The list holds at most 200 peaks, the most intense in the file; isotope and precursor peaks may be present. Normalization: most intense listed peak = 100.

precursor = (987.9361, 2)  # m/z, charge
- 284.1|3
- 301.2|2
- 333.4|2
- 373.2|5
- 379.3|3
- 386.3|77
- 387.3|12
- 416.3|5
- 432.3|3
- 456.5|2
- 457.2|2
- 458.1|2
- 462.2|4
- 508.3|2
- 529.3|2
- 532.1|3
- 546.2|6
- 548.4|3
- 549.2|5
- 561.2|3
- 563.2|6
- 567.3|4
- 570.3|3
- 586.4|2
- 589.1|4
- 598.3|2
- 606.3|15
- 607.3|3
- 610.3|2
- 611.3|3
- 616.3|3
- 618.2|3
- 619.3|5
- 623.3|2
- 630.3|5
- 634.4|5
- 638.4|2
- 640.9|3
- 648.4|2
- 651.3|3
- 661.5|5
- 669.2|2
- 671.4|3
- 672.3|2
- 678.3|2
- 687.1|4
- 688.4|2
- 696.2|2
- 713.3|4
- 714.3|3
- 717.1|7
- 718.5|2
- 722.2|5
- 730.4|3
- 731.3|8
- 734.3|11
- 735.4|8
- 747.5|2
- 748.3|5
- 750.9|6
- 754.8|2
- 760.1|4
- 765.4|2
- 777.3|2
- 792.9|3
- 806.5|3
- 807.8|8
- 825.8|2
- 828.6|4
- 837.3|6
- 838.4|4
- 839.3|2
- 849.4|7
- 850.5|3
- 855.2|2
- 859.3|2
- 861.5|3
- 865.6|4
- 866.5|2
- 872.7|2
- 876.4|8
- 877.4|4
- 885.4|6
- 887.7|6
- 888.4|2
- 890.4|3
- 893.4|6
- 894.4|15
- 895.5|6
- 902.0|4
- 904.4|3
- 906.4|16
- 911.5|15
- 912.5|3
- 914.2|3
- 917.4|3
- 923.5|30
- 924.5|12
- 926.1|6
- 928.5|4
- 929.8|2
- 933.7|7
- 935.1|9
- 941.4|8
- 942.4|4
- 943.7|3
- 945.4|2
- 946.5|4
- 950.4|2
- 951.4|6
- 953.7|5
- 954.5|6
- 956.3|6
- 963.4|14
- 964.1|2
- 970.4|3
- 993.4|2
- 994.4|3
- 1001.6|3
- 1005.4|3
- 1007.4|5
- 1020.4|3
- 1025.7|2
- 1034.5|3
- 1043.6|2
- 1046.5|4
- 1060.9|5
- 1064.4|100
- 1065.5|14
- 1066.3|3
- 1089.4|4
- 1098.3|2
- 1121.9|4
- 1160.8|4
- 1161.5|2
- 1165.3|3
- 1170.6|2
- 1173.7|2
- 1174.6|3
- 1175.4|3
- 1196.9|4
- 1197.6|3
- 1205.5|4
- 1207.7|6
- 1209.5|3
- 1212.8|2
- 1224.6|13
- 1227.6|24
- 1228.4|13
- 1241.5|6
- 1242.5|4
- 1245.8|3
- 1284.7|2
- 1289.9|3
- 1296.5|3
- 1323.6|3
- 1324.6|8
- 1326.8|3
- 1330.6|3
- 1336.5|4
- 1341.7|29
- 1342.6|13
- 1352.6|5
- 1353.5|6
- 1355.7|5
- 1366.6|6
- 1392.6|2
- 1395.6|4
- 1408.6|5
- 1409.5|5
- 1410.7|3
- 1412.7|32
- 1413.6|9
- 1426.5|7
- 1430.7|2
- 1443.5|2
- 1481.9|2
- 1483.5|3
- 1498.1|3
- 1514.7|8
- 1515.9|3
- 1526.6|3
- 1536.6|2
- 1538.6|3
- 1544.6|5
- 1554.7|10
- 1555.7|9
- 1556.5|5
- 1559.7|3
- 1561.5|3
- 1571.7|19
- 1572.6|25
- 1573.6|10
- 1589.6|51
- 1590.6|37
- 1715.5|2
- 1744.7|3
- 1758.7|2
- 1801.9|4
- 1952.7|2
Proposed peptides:
* TAENFANYTGD(cam)QGYPGGR (more likely than not)
Fragment matches:
ion	m/z
y4	386.3
y5	549.2
y6	606.3
y7	734.3
y8	906.4
y9	963.4
y10	1064.4
y11	1227.6
y12	1341.7
y13	1412.7
y14	1559.7
b4	416.3
b5	563.2
b6	634.4
b7	748.3
b8	911.5
b11	1241.5
b13	1426.5
b14	1589.6
y9-H2O	945.4
y11-H2O	1209.5
b3-H2O	284.1
b5-NH3	546.2
b6-H2O	616.3
b7-H2O	730.4
b7-NH3	731.3
b8-H2O	893.4
b8-NH3	894.4
b11-NH3	1224.6
b12-NH3	1352.6
b13-H2O	1408.6
b14-H2O	1571.7
b14-NH3	1572.6
y4 iso1	387.3
y6 iso1	607.3
b8-NH3 iso1	895.5
b8 iso1	912.5
y10 iso1	1065.5
y11 iso1	1228.4
b11 iso1	1242.5
y12 iso1	1342.6
y13 iso1	1413.6
b14-NH3 iso1	1573.6
b14 iso1	1590.6

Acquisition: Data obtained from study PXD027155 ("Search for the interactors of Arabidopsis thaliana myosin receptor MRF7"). organism=Arabidopsis thaliana. Sample conditions: strain: Col-0; material: whole seedlings; genotype: wild type; treatment: GFP-Trap pull-down; time: 2 weeks; medium: half-strength MS agar; extract: GFP-Trap co-immunoprecipitate, in-gel trypsin digest. The proteins had been digested by trypsin. Setup: LTQ Orbitrap Velos, CID. Fragment tolerance: 0.5 m/z.